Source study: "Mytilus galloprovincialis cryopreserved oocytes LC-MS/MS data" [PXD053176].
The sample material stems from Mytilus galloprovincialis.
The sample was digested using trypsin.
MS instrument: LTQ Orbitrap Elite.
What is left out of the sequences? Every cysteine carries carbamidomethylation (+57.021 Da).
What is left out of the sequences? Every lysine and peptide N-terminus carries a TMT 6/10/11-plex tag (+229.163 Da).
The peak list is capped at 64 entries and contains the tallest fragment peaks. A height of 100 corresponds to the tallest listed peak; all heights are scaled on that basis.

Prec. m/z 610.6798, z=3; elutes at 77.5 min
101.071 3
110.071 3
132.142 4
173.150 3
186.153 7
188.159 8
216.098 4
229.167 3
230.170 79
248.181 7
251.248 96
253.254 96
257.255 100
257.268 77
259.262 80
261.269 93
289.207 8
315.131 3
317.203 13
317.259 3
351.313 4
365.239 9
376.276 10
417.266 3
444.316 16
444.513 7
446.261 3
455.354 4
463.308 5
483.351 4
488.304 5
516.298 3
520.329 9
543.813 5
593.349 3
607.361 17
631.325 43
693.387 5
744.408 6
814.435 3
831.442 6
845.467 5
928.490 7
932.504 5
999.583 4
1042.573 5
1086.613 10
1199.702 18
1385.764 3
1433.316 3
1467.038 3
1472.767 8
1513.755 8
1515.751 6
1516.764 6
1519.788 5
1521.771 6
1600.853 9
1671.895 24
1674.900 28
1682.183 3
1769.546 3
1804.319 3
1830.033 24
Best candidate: SQADILILDFSK, carrying a sodium ion in place of a proton (+21.982 Da) at an undetermined site
Probability correct: 40%
Also possible: none of these, probability 60%
Identified fragments: {"101.071": "immonium Q", "230.170": "tag ion", "289.207": "a1", "317.203": "b1", "376.276": "y1", "417.266": "a2", "463.308": "y2", "488.304": "a3", "516.298": "b3", "593.349": "y3-17", "631.325": "b4", "693.387": "y10^2", "744.408": "b5", "1830.033": "prec"}